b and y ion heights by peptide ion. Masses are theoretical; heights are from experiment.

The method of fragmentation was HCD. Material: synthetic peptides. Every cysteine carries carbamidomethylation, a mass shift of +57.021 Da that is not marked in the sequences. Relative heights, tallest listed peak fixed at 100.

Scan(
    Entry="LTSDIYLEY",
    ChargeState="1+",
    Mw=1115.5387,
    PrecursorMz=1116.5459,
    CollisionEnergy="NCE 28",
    ms2=[(215.139, 17, "b2"), (311.124, 13, "y2"), (417.198, 95, "b4"), (424.208, 7, "y3"), (530.282, 60, "b5"), (587.271, 12, "y4"), (693.345, 100, "b6"), (806.429, 33, "b7")]
)

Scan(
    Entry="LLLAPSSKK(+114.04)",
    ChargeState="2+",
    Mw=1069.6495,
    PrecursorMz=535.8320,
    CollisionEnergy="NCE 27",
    ms2=[(227.175, 48, "b2"), (330.687, 25, "y5 2+"), (340.259, 30, "b3"), (366.206, 3, "y6 2+"), (389.251, 1, "y2"), (411.297, 12, "b4"), (422.748, 4, "y7 2+"), (476.283, 2, "y3"), (479.290, 2, "y8 2+"), (563.315, 3, "y4"), (660.367, 100, "y5"), (731.405, 39, "y6"), (844.489, 52, "y7"), (957.573, 3, "y8")]
)

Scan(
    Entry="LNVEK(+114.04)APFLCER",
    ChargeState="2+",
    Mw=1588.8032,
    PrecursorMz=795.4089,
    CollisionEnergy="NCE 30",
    ms2=[(175.119, 5, "y1"), (228.134, 33, "b2"), (304.162, 3, "y2"), (327.203, 11, "b3"), (456.245, 5, "b4"), (464.192, 8, "y3"), (567.790, 5, "y8 2+"), (577.276, 8, "y4"), (632.311, 4, "y9 2+"), (681.845, 6, "y10 2+"), (698.383, 6, "b5"), (724.345, 6, "y5"), (738.867, 8, "y11 2+"), (769.420, 11, "b6"), (821.397, 100, "y6"), (892.435, 62, "y7"), (1134.572, 26, "y8"), (1263.615, 20, "y9"), (1362.683, 7, "y10")]
)

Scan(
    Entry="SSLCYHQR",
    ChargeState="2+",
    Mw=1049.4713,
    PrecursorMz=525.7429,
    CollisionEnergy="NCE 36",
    ms2=[(175.071, 17, "b2"), (175.119, 32, "y1"), (288.155, 5, "b3"), (302.154, 2, "y4 2+"), (303.178, 28, "y2"), (382.169, 26, "y5 2+"), (438.711, 12, "y6 2+"), (440.236, 42, "y3"), (482.227, 5, "y7 2+"), (603.300, 68, "y4"), (763.330, 100, "y5"), (876.414, 31, "y6"), (963.447, 3, "y7")]
)

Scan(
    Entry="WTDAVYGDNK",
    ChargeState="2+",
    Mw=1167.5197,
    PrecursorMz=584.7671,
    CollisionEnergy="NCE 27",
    ms2=[(147.113, 3, "y1"), (261.156, 24, "y2"), (288.134, 25, "b2"), (376.183, 5, "y3"), (403.161, 10, "b3"), (433.204, 37, "y4"), (474.198, 9, "b4"), (573.267, 6, "b5"), (596.267, 77, "y5"), (695.336, 28, "y6"), (766.373, 26, "y7"), (881.400, 100, "y8"), (982.448, 53, "y9"), (1022.421, 2, "b9")]
)

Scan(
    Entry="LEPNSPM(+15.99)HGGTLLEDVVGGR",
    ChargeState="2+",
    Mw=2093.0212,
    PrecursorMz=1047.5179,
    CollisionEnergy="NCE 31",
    ms2=[(175.119, 8, "y1"), (232.140, 3, "y2"), (243.134, 6, "b2"), (289.162, 19, "y3"), (388.230, 11, "y4"), (487.299, 40, "y5"), (541.262, 5, "b5"), (602.326, 14, "y6"), (655.347, 17, "y13 2+"), (728.864, 1, "y14 2+"), (731.368, 14, "y7"), (777.391, 28, "y15 2+"), (785.350, 1, "b7"), (820.907, 16, "y16 2+"), (844.452, 12, "y8"), (877.928, 3, "y17 2+"), (922.409, 4, "b8"), (926.455, 100, "y18 2+"), (957.536, 11, "y9"), (979.430, 2, "b9"), (990.976, 2, "y19 2+"), (1058.584, 5, "y10"), (1115.605, 18, "y11"), (1172.627, 47, "y12"), (1250.583, 2, "b12"), (1309.686, 20, "y13"), (1456.721, 2, "y14"), (1492.710, 2, "b14"), (1553.774, 8, "y15"), (1607.737, 1, "b15"), (1640.806, 1, "y16"), (1706.805, 2, "b16"), (1754.849, 1, "y17")]
)

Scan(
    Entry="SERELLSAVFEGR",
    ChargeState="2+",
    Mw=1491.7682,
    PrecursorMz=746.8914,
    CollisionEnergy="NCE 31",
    ms2=[(175.119, 51, "y1"), (217.082, 12, "b2"), (232.140, 100, "y2"), (361.183, 7, "y3"), (373.183, 25, "b3"), (443.735, 6, "b8 2+"), (493.269, 3, "b9 2+"), (502.226, 9, "b4"), (508.251, 14, "y4"), (607.320, 8, "y5"), (615.310, 6, "b5"), (638.854, 79, "y11 2+"), (678.357, 13, "y6"), (728.394, 12, "b6"), (765.389, 46, "y7"), (815.426, 10, "b7"), (878.473, 31, "y8"), (886.463, 41, "b8"), (985.531, 27, "b9"), (991.557, 24, "y9"), (1120.600, 26, "y10"), (1132.600, 9, "b10"), (1261.642, 41, "b11"), (1318.664, 10, "b12")]
)

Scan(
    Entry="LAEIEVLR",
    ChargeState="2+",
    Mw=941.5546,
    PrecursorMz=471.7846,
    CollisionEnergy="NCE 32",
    ms2=[(175.119, 33, "y1"), (185.128, 46, "b2"), (288.203, 12, "y2"), (314.171, 20, "b3"), (387.271, 21, "y3"), (516.314, 46, "y4"), (629.398, 53, "y5"), (758.441, 100, "y6"), (829.478, 70, "y7")]
)

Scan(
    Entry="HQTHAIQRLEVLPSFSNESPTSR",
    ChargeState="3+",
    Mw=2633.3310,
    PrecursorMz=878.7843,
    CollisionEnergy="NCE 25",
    ms2=[(266.125, 17, "b2"), (604.781, 33, "y11 2+"), (657.357, 33, "b11 2+"), (713.899, 100, "b12 2+"), (1185.114, 50, "y21 2+"), (1208.554, 67, "y11")]
)

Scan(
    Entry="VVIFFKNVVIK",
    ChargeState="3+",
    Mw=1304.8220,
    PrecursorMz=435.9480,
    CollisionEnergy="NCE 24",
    ms2=[(147.113, 6, "y1"), (199.144, 18, "b2"), (260.197, 4, "y2"), (312.228, 1, "b3"), (359.265, 2, "y3"), (424.274, 6, "y7 2+"), (497.808, 23, "y8 2+"), (554.350, 100, "y9 2+"), (572.377, 4, "y5"), (603.884, 40, "y10 2+"), (700.472, 4, "y6"), (847.540, 10, "y7"), (947.571, 2, "b8"), (994.608, 4, "y8")]
)

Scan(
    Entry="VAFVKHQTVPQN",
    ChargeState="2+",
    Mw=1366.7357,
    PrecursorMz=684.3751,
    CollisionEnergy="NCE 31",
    ms2=[(133.061, 3, "y1"), (171.113, 6, "b2"), (261.119, 8, "y2"), (318.181, 10, "b3"), (358.172, 100, "y3"), (456.259, 5, "b8 2+"), (457.241, 6, "y4"), (810.462, 6, "b7"), (911.510, 13, "b8"), (1010.578, 62, "b9")]
)